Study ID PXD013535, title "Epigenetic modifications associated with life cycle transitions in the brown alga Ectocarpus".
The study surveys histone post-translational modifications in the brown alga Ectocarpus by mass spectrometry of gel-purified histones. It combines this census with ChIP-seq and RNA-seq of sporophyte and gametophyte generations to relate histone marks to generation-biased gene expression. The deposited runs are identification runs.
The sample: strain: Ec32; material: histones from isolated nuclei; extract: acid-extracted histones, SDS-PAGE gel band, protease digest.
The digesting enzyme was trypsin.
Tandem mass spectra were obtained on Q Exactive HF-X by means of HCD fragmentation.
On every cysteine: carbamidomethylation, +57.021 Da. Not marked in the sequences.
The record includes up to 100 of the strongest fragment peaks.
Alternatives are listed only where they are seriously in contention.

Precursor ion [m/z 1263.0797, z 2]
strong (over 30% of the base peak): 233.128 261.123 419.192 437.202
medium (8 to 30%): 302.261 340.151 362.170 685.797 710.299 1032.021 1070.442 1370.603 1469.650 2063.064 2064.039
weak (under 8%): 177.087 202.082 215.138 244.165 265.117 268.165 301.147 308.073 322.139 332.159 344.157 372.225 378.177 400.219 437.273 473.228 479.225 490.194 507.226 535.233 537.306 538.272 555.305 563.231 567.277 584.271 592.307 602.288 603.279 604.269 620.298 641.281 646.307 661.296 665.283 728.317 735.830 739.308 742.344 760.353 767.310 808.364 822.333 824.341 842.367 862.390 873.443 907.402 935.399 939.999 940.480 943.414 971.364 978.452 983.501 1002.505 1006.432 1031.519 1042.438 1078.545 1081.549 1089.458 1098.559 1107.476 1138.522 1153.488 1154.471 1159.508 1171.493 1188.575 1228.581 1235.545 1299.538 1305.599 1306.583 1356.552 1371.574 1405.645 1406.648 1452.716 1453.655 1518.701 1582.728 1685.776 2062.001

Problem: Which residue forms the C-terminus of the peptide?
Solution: Glycine, written G.

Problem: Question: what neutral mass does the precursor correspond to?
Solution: Multiplying (m/z − 1.00728) by 2 gives a neutral mass of 2524.145 Da.

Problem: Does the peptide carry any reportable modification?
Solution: Yes, it carries oxidation on M3 and oxidation on M9.

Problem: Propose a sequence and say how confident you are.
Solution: LAM(ox)CAFGGM(ox)VTQAVLTNSGFPYTG
Certainty: almost certain, 99%
Lower-ranked matches: none

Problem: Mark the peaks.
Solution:
* 177.087 = y2
* 340.151 = y3
* 437.202 = y4
* 584.271 = y5
* 641.281 = y6
* 728.317 = y7
* 842.367 = y8
* 943.414 = y9
* 332.159 = b3
* 563.231 = b5
* 710.299 = b6
* 767.310 = b7
* 824.341 = b8
* 971.364 = b9
* 1070.442 = b10
* 1171.493 = b11
* 1299.538 = b12
* 1370.603 = b13
* 1469.650 = b14
* 1582.728 = b15
* 322.139 = y3-H2O
* 419.192 = y4-H2O
* 1138.522 = y11-NH3
* 268.165 = b3-CH4SO
* 1153.488 = b11-H2O
* 1235.545 = b12-CH4SO
* 1306.583 = b13-CH4SO
* 535.233 = a5
* 202.082 = NS internal
* 215.138 = LT internal
* 233.128 = PY-CO internal
* 261.123 = PY internal
* 265.117 = YT internal
* 301.147 = TQA internal
* 308.073 = M(ox)C internal
* 344.157 = PYT-H2O internal
* 362.170 = PYT internal
* 400.219 = VTQA internal

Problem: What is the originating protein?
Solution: Light harvesting complex protein (LHCP34, D7FWB9), residues 188 to 211.

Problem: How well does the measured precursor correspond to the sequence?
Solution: The theoretical value, m/z 1263.0791, yields a relative error of +0.5 ppm.

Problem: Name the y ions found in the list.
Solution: y2, y3, y4, y5, y6, y7, y8 and y9.